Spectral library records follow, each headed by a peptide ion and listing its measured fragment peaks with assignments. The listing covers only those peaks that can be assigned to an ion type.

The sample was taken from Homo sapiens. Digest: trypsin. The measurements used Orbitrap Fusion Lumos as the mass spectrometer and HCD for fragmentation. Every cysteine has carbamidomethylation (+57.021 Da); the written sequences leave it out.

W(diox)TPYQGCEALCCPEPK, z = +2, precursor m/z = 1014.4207
[199.108, 54] "internal TP"
[226.155, 96] "y2-H2O"
[233.129, 223] "internal PY-CO"
[244.166, 573] "y2"
[261.124, 152] "internal PY"
[292.130, 226] "a2"
[302.114, 226] "b2-H2O"
[320.125, 150] "b2"
[321.069, 58] "internal CC"
[355.198, 60] "y3-H2O"
[361.118, 48] "internal CEA"
[362.171, 47] "internal TPY"
[387.134, 82] "internal CPE"
[389.182, 236] "a3"
[470.262, 321] "y4"
[490.230, 77] "internal TPYQ"
[547.164, 63] "internal CCPE"
[612.281, 42] "y5-H2O"
[630.292, 286] "y5"
[708.298, 62] "b5"
[724.803, 80] "y12++"
[735.278, 53] "internal PYQGCE"
[790.323, 354] "y6"
[846.347, 63] "y14-NH3++"
[854.860, 999] "y14++"
[896.878, 53] "y15-NH3++"
[903.406, 209] "y7"
[905.384, 843] "y15++"
[974.443, 288] "y8"
[1005.414, 366] "precursor-H2O++"
[1005.914, 526] "precursor-NH3++"
[1103.486, 204] "y9"
[1263.517, 175] "y10"
[1320.538, 844] "y11"
[1431.572, 132] "y12-NH3"
[1448.596, 232] "y12"
[1611.658, 95] "y13"
[1708.712, 575] "y14"
How sure: 90%